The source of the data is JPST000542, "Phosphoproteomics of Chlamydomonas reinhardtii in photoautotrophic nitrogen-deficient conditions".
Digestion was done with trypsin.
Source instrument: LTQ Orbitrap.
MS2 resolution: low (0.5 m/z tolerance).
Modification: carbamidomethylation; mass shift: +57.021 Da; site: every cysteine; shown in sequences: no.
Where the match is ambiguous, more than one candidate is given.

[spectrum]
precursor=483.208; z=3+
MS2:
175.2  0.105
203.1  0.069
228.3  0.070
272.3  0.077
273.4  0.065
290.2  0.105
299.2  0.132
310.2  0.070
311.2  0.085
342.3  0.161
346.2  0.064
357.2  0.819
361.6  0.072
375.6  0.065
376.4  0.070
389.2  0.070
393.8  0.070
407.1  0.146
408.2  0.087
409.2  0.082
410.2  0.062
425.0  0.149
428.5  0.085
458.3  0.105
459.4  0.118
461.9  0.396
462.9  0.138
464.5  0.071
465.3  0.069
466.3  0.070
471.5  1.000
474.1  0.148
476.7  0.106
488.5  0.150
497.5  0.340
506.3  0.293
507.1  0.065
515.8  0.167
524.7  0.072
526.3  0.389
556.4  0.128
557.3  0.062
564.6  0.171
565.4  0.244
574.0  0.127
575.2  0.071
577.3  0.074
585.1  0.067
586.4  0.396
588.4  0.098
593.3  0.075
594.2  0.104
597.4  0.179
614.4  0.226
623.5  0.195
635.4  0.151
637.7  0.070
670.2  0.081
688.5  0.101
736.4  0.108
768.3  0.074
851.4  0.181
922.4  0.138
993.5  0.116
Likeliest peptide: SDVGFETDAAIS(+79.97)R (confidence 99%)
PTMs: phosphorylation on S12
Bond coverage: 10 of 12
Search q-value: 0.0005
Assigned peaks: 175.2 y1; 203.1 b2; 228.3 y3^2+; 299.2 y5^2+; 342.3 y2; 407.1 y7^2+; 461.9 b9^2+; 471.5 y8^2+; 488.5 b10-H2O^2+; 497.5 b10^2+; 506.3 b5; 507.1 b5 M+1; 526.3 y4; 574.0 y10^2+; 588.4 b12-H3PO4^2+; 597.4 y5; 614.4 y6-H3PO4 or y11-H2O^2+; 623.5 y11^2+; 635.4 b6; 736.4 b7; 851.4 b8; 922.4 b9; 993.5 b10